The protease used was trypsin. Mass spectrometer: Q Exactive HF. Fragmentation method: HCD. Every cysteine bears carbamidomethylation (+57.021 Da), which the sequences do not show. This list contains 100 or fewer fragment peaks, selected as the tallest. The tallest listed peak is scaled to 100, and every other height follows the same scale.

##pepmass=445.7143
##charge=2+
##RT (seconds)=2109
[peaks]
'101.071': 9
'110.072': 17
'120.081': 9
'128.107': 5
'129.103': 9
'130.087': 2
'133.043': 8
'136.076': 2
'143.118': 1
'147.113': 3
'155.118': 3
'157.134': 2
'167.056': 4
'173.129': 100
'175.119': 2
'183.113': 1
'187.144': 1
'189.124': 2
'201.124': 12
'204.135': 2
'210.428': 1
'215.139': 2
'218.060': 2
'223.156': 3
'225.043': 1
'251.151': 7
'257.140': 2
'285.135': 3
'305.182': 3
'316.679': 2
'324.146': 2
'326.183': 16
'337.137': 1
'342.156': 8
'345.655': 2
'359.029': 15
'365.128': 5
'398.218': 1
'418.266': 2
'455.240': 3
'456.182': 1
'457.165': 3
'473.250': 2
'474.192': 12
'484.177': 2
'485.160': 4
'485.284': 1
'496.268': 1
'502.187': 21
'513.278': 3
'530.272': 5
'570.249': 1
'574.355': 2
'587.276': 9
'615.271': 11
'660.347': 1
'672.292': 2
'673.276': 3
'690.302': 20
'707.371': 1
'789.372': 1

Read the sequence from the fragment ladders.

With m/z 445.7143 and charge 2+, the precursor has a neutral mass of 889.414 Da.

y series, C-terminal end first, starting from the mass of water plus a proton (19.018):
y2 189.124: +170.106 = a gap consistent with A + V, or G + L/I
y3 326.183: +137.059 = H
y4 473.250: +147.067 = F
y5 530.272: +57.022 = G
y6 690.302: +160.030 = C(+57.02)
y7 789.372: +99.070 = V
What is left from the last y ion to MH+: 101.05 = T

That gives TVCGFH(170.106 Da); these steps do not settle the rest.

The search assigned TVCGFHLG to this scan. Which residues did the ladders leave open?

170.106: LG, 170.106 by calculation
The peptide's calculated mass is 889.412 Da.

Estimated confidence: firm
Explained peaks: 110.072 (H immonium) | 120.081 (F immonium) | 133.043 (C(cam) immonium) | 173.129 (a2) | 183.113 (b2-H2O) | 189.124 (y2) | 201.124 (b2) | 218.060 (internal CG) | 223.156 (internal HL-CO) | 251.151 (internal HL) | 257.140 (internal FH-CO) | 285.135 (internal FH) | 326.183 (y3) | 342.156 (internal GFH) | 345.655 (y6++) | 365.128 (internal CGF) | 398.218 (internal FHL) | 455.240 (y4-H2O) | 473.250 (y4) | 502.187 (internal CGFH) | 530.272 (y5) | 690.302 (y6) | 789.372 (y7)